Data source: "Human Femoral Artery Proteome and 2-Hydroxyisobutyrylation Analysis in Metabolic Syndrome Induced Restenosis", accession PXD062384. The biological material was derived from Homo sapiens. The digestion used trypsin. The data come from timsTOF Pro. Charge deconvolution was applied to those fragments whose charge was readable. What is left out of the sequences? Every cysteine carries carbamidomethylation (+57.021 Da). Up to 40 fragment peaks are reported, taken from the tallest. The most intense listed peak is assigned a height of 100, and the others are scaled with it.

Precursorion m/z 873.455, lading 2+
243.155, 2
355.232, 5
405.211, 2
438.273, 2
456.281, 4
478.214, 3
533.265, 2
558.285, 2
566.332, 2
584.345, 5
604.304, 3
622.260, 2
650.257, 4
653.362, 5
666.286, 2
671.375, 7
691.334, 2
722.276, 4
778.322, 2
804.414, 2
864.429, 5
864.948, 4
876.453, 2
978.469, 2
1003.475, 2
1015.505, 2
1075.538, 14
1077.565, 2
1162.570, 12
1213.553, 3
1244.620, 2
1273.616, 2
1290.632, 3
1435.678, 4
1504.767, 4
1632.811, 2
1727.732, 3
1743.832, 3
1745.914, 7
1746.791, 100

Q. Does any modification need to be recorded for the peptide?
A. No modifications to list.

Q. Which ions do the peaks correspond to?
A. {"b3+": 355.232, "b4-H2O+": 438.273, "b4+": 456.281, "y5+": 533.265, "b5-H2O+": 566.332, "b5+": 584.345, "y6+": 604.304, "b6-H2O+": 653.362, "b6+": 671.375, "y7+": 691.334, "y8+": 804.414, "precursor-NH3++": 864.948, "y10+": 978.469, "y11+": 1075.538, "y12+": 1162.570, "y13-NH3+": 1273.616, "y13+": 1290.632, "y15+": 1504.767, "y16+": 1632.811}

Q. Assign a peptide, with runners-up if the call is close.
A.
  IQLTQSPSSLSASVGDR (confidence 99%)